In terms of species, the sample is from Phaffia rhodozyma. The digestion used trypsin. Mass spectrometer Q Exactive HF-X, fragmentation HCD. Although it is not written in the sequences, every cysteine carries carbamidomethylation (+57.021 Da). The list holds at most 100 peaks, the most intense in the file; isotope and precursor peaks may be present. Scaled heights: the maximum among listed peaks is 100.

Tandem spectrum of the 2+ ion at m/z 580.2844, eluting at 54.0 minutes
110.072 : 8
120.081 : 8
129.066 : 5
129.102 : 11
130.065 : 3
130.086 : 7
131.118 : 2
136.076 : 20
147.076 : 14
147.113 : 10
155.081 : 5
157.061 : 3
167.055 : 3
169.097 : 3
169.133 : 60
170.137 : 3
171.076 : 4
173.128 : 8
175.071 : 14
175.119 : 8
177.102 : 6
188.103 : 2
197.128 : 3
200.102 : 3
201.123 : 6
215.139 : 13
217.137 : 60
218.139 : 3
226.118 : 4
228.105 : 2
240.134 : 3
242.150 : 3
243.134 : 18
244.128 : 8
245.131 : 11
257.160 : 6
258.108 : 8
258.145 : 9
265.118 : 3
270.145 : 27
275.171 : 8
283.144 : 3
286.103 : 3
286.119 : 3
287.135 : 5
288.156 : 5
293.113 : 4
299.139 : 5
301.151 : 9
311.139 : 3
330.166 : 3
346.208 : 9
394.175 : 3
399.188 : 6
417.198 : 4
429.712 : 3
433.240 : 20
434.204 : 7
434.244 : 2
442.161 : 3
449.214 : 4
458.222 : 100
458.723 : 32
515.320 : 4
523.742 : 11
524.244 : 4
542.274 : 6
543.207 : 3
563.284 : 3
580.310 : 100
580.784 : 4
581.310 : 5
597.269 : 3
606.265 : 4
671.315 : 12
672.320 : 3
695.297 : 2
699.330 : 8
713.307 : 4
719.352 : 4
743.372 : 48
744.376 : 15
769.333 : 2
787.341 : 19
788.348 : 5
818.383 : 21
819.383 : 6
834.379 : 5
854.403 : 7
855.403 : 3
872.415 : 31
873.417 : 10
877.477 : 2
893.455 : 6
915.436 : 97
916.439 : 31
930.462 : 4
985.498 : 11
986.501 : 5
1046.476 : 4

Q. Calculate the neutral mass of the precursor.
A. 1158.554 Da, where the mass equals 2 times (m/z − 1.00728).

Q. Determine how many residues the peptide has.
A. Residues: 10.

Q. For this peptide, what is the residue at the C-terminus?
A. Lysine, K.

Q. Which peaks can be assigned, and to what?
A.
m/z 120.08: imm F
m/z 129.10: y1-H2O
m/z 130.09: y1-NH3
m/z 136.08: imm Y
m/z 147.08: a2
m/z 147.11: y1
m/z 157.06: b2-H2O
m/z 175.07: b2
m/z 257.16: y2-H2O
m/z 258.15: y2-NH3
m/z 270.15: b3-H2O
m/z 275.17: y2
m/z 287.14: internal-SAQ
m/z 288.16: b3
m/z 330.17: internal-SLE
m/z 346.21: y3
m/z 399.19: b4-H2O
m/z 417.20: b4
m/z 433.24: y4
m/z 434.20: internal-FSAQ
m/z 434.24: y4 isotope
m/z 563.28: y5-NH3
m/z 743.37: y6
m/z 744.38: y6 isotope
m/z 854.40: y7-H2O
m/z 855.40: y7-H2O isotope
m/z 872.42: y7
m/z 873.42: y7 isotope
m/z 985.50: y8
m/z 986.50: y8 isotope

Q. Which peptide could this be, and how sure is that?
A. SSLEYFSAQK - 99%

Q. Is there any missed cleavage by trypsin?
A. The peptide contains none.

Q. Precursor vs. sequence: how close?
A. Since the calculated m/z is 580.2851, the error works out to -1.3 ppm.

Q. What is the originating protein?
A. thioredoxin-dependent peroxiredoxin (A0A0F7SNG0), residues 190 to 199.

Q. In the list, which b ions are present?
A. b2, b3 and b4.